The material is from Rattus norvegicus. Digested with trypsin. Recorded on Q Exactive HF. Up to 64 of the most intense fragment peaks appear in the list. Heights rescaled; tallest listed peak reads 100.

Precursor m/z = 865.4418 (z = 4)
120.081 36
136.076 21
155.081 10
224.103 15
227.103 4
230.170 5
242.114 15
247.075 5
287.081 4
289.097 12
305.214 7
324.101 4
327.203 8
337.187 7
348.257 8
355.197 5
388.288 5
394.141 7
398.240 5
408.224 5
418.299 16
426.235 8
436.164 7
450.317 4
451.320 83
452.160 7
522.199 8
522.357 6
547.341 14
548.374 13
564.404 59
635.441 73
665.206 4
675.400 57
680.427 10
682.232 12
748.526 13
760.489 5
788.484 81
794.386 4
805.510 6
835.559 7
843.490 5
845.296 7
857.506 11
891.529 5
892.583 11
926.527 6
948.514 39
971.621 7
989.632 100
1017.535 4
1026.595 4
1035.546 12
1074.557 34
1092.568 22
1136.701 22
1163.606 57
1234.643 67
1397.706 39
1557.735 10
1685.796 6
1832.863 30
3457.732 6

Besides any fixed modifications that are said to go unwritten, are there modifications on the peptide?
The answer is yes: a TMTpro tag on the N-terminus, carbamidomethylation on C5, carbamidomethylation on C11 and a TMTpro tag on K25.

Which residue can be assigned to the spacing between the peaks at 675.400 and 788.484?
With a residue mass of 113.084, leucine or isoleucine (L/I) matches the gap of 113.084.

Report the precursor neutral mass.
It comes to 3457.738 Da, via (m/z − 1.00728) × 4.

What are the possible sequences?
(+304.21)-IEQLC(+57.02)SGAAYC(+57.02)QFMDMLFPGSIALK(+304.21)
Chance of being right: 99%

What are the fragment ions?
imm(F) = 120.081, imm(Y) = 136.076, int(PG) = 155.081, int(PGS-H2O) = 224.103, int(PGS) = 242.114, int(MD) = 247.075, int(C(+57.02)Q) = 289.097, cleaved tag = 305.214, int(YC(+57.02)) = 324.101, int(PGSI) = 355.197, int(FMD) = 394.141, b1 = 418.299, int(PGSIA) = 426.235, int(C(+57.02)QF) = 436.164, y1 = 451.320, int(YC(+57.02)Q) = 452.160, int(QFMD) = 522.199, b2 = 547.341, y2 = 564.404, y3 = 635.441, b3 = 675.400, y4 = 748.526, a4 = 760.489, b4 = 788.484, y5 = 835.559, y6 = 892.583, b5 = 948.514, y7-H2O = 971.621, y7 = 989.632, b6-H2O = 1017.535, b6 = 1035.546, b7-H2O = 1074.557, b7 = 1092.568, y8 = 1136.701, b8 = 1163.606, b9 = 1234.643, b10 = 1397.706, b11 = 1557.735, b12 = 1685.796, b13 = 1832.863

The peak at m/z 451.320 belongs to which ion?
Ion: y1. m/z: 451.320. Corresponds to the last residue (K), charge 1+.

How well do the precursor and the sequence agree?
Compared with the calculated m/z (865.4424), the error amounts to -0.6 ppm.

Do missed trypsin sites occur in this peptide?
No site was missed.